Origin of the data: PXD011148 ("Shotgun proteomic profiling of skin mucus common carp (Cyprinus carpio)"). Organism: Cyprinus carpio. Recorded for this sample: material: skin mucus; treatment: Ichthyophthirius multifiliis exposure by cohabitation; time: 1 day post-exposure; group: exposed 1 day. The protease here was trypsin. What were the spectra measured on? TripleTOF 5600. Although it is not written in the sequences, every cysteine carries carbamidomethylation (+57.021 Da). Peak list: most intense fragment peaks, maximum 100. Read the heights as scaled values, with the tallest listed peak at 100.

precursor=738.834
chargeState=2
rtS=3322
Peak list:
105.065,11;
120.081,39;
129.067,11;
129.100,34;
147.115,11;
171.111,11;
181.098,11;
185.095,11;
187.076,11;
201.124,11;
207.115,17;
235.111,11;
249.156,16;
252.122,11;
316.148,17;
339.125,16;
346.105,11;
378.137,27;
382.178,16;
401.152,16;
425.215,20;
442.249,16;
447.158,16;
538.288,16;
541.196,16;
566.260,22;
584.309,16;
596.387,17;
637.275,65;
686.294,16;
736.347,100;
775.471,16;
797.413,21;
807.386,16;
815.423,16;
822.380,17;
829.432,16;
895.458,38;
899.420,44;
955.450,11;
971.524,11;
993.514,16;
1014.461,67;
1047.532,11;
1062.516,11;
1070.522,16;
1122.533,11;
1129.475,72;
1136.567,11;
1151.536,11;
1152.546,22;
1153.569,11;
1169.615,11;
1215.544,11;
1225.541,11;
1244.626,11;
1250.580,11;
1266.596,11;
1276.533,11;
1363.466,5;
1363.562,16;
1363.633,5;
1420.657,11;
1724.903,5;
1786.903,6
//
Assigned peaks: 147.12 -> y1; 637.28 -> y5; 736.35 -> y6; 899.42 -> y7; 1129.48 -> y9; 1276.53 -> y10; 1363.56 -> y11; 201.12 -> b2; 822.38 -> b7-H2O; 541.20 -> internal FDDY; 120.08 -> F immonium
Candidates, best first:
1. ISFDDYVACCVK - high
Elemental formula: C64H97N15O21S2
Calculated monoisotopic mass: 1475.6425 Da
Matched intensity: 33%
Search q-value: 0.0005
Order taken from the database: A8-V11